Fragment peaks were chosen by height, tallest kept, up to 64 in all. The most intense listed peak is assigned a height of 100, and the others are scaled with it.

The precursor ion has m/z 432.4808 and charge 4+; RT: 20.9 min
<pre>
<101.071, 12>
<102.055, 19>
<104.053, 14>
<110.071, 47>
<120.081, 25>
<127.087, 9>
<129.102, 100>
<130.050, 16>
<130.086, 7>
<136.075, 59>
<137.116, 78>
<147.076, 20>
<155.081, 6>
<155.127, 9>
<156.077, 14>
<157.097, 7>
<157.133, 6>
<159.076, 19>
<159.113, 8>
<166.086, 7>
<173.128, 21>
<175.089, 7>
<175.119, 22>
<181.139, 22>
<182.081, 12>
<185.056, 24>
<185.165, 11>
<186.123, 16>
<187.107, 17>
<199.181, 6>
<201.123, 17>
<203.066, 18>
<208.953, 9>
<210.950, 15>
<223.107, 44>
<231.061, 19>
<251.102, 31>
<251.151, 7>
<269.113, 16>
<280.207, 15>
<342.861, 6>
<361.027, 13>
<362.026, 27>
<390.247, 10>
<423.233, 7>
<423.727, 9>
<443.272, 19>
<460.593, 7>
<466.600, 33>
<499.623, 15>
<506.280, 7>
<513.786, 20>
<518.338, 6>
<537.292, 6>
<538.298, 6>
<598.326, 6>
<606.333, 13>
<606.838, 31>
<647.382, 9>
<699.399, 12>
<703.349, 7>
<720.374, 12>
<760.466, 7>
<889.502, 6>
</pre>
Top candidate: DDVGKSVHELEKSKR, probability 99%
Mods: none | Mass error: -4.0 ppm | Intensity explained: 25% | Backbone bonds with an ion: 10 of 14 | Organism: Homo sapiens | Neutral mass: 1725.894 Da | Order not fixed by the main ion series: G4-K5, S6-V7, S13-K14
Fragment assignments: y1 175.119, y3 390.247, y4 518.338, y5 647.382, y6 760.466, y7 889.502, y8^2+ 513.786, y8^3+ 342.861, y10^2+ 606.838, y12^2+ 699.399, y12^3+ 466.600, y13^3+ 499.623, b2 231.061, y10-NH3^2+ 598.326, a2 203.066, imm(E) 102.055, imm(H) 110.071

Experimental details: Organism: Homo sapiens. Experimental condition: material: cell lysate; method: SILAC, Q Exactive; silac pair: MCF-10A vs MCF-7. The sample was digested using trypsin. Method used for fragmentation: HCD.